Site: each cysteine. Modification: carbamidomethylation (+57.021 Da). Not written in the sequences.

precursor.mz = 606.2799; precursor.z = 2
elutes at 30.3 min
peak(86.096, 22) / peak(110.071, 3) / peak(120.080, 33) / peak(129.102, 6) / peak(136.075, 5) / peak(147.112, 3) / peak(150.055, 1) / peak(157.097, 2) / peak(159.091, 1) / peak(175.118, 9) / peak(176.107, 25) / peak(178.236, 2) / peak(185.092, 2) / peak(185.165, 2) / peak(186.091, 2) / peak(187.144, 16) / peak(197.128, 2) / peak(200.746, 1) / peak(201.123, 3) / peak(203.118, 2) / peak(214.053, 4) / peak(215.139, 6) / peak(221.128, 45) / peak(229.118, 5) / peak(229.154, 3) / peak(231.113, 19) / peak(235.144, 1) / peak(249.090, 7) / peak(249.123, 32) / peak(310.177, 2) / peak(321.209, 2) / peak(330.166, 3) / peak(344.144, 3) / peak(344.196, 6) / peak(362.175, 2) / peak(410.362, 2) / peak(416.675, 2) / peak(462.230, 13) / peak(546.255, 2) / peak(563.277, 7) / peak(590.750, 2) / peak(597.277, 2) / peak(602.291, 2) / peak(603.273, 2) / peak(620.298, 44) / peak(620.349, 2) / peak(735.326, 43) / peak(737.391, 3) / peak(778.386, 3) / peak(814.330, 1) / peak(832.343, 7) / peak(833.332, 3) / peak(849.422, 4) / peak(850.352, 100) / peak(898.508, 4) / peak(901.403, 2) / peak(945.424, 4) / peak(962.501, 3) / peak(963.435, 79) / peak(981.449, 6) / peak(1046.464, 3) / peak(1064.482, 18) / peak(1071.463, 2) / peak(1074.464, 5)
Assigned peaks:
175.118,y1 +R
462.230,y4 +GTE
563.277,y5 +T
620.298,y6 +G
735.326,y7 +D
850.352,y8 +D
963.435,y9 +I
1064.482,y10 +T
249.123,b2 +FT
546.255,y5-NH3
602.291,y6-H2O
603.273,y6-NH3
832.343,y8-H2O
833.332,y8-NH3
416.675,y8-H2O++
945.424,y9-H2O
1046.464,y10-H2O
231.113,b2-H2O
344.196,b3-H2O
221.128,a2
597.277,p-H2O++
187.144,int. TI-CO
197.128,int. TI-H2O
201.123,int. ID-CO
215.139,int. TI
229.118,int. ID
330.166,int. TID
344.144,int. IDD
86.096,immonium L/I
120.080,immonium F
What it could be:
1. FTIDDGTGTER | secure, 99%
Modifications: none; Elemental formula: C50H78N14O21; Bond coverage: 8 of 10; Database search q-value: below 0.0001; Order not shown by the fragments: G8-E10
Further peaks fit a co-eluting peptide: TM(ox)IATM(ox)LNQR, charge 2, m/z 605.80; its peaks: b2 249.090, b3 362.175, y6 778.386, y7 849.422, y8 962.501

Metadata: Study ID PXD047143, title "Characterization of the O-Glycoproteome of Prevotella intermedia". The sample is from Prevotella intermedia ATCC 25611 = DSM 20706. Experimental condition: strain: ATCC 25611. Proteins were subjected to digestion with trypsin. The mass spectrometer was Orbitrap Fusion Lumos.